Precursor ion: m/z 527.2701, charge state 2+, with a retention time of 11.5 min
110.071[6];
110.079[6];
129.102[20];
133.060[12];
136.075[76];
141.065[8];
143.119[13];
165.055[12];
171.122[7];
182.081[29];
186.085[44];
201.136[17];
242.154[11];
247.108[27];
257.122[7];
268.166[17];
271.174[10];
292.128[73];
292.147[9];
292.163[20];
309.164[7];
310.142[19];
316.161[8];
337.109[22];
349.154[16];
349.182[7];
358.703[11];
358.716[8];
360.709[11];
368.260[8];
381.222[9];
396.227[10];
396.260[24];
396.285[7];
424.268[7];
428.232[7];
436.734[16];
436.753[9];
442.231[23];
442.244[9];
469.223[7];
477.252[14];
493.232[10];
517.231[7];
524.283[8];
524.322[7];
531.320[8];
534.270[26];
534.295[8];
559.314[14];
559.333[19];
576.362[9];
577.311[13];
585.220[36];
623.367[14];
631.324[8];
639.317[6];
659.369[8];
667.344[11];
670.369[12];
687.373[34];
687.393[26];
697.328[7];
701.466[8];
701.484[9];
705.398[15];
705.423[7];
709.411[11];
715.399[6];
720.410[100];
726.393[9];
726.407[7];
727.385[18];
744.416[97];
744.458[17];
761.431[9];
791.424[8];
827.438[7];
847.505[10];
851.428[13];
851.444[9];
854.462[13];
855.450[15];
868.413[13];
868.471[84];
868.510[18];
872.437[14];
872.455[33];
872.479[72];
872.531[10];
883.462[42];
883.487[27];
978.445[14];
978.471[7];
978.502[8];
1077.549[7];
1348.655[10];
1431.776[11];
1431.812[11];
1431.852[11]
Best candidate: GQYKGPIQY
Match confidence: confident
Monoisotopic mass: 1052.5291 Da | Precursor error: -3.3 ppm | Share of listed intensity explained: 40% | Backbone bonds with an ion: 7 of 8 | Protein's organism: Homo sapiens | Neutral mass: 1052.526 Da | Order not shown by the fragments: G1-Q2
Ion assignments: 136.075 is immonium Y | 182.081 is y1 | 186.085 is b2 | 268.166 is internal GPI | 292.128 is y2-H2O | 310.142 is y2 | 316.161 is b6++ | 349.154 is b3 | 396.227 is internal GPIQ | 396.260 is internal KGPI | 428.232 is b8-NH3++ | 436.734 is b8++ | 477.252 is b4 | 517.231 is b5-NH3 | 534.270 is b5 | 577.311 is y5 | 631.324 is b6 | 705.398 is y6 | 726.393 is b7-H2O | 727.385 is b7-NH3 | 744.416 is b7 | 851.428 is y7-NH3 | 854.462 is b8-H2O | 855.450 is b8-NH3 | 868.471 is y7 | 872.455 is b8

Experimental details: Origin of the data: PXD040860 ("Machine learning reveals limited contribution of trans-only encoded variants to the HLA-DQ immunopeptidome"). The material is from Homo sapiens. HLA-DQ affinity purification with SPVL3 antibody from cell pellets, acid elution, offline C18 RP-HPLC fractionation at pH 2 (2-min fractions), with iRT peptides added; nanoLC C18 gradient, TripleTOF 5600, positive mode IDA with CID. Experimental condition: run type: fraction series; strain: IHW09060; material: HLA-homozygous B lymphoblastoid cells; medium: RPMI with 15% fetal bovine serum and sodium pyruvate; extract: HLA-DQ-bound peptides (SPVL3 antibody affinity eluate); fraction: RP-HPLC fraction 18. The samples were not digested with a protease. Instrument for these spectra: TripleTOF 5600.